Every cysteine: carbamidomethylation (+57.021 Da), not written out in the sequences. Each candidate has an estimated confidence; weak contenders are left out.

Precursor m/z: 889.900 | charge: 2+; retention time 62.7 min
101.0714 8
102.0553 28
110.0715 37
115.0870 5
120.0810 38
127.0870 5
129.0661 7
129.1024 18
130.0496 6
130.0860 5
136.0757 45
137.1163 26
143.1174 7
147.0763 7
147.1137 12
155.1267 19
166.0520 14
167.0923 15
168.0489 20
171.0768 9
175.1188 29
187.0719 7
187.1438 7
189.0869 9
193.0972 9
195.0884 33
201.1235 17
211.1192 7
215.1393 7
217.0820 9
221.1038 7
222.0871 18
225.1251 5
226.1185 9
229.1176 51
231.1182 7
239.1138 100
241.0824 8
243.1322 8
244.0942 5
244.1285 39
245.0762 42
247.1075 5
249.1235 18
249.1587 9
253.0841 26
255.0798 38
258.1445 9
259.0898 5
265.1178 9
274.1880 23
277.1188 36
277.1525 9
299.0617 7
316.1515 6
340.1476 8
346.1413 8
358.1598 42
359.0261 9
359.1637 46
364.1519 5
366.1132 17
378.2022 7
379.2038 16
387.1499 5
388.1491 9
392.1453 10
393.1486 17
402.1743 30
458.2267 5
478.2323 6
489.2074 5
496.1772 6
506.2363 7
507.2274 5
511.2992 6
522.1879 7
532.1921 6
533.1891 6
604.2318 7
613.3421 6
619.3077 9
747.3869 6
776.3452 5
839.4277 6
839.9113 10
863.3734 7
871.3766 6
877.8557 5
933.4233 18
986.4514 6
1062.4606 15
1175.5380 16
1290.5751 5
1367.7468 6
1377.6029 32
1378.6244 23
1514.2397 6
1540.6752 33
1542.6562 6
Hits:
#1 THYSN[Deamidated]IEANESEEVR (high)
Modified residues: deamidation on N5; Elemental formula: C73H111N21O31; Calculated monoisotopic mass: 1777.7755 Da; Matched intensity: 34%; Cleavages seen: 9 of 14; From protein: Calpain small subunit 1 (CAPNS1, P04632); Position in protein: 85-99; Protein's organism: Homo sapiens; Measured neutral mass: 1777.785 Da; Stretches of unproven order: T1-H2, A8-E10, S11-E13
Assignments:
  102.0553 imm E
  110.0715 imm H
  136.0757 imm Y
  175.1188 y1
  211.1192 a2
  221.1038 b2-H2O
  239.1138 b2
  274.1880 y2
  316.1515 SN[Deamidated]I internal
  340.1476 N[Deamidated]IE-H2O internal
  358.1598 N[Deamidated]IE internal
  402.1743 b3
  489.2074 b4
  507.2274 b9-H2O++
  604.2318 b5
  619.3077 y5
  933.4233 y8
  1062.4606 y9
  1175.5380 y10
  1290.5751 y11
  1377.6029 y12
  1540.6752 y13

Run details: Origin (species): Homo sapiens. Sample conditions: material: breast tumour tissue (FFPE) spiked with super-SILAC mix. Cleavage enzyme: trypsin. Fragmentation technique: HCD.